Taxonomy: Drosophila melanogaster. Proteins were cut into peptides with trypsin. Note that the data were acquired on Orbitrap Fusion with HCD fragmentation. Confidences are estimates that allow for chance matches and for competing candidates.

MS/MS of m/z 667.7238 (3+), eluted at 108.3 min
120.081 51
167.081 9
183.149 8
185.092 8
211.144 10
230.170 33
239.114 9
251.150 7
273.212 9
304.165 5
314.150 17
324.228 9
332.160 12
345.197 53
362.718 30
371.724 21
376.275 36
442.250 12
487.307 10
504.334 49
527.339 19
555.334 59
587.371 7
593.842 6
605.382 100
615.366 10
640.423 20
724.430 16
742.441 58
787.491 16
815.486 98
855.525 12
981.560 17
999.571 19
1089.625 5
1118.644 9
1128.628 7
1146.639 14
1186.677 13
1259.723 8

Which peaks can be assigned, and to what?
376.28: y(1)
504.33: y(2)
605.38: y(3)
742.44: y(4)
371.72: y(4)++
855.53: y(5)
1089.63: y(7)
1186.68: y(8)
593.84: y(8)++
345.20: b(1)
442.25: b(2)
555.33: b(3)
815.49: b(5)
999.57: b(7)
1146.64: b(8)
1259.72: b(9)
487.31: y(2)-NH3
587.37: y(3)-H2O
724.43: y(4)-H2O
362.72: y(4)-H2O++
981.56: b(7)-H2O
1128.63: b(8)-H2O
527.34: a(3)
787.49: a(5)
1118.64: a(8)
167.08: internal-PS-H2O
183.15: internal-PI-CO
185.09: internal-PS
211.14: internal-PI
239.11: internal-HT
251.15: internal-IH
314.15: internal-FPS-H2O
324.23: internal-PIL
332.16: internal-FPS
120.08: immonium F
230.17: whole tag

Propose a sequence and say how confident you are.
{"[TMT6plex]-DPILFPSFIHTQK[TMT6plex]": "confident, 99%"}

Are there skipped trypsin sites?
Zero.

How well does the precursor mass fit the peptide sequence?
Error -0.3 ppm vs. calculated m/z 667.7240.

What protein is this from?
Catalase (Cat, P17336), residues 155 to 167.

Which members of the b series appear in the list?
b1, b2, b3, b5, b7, b8 and b9.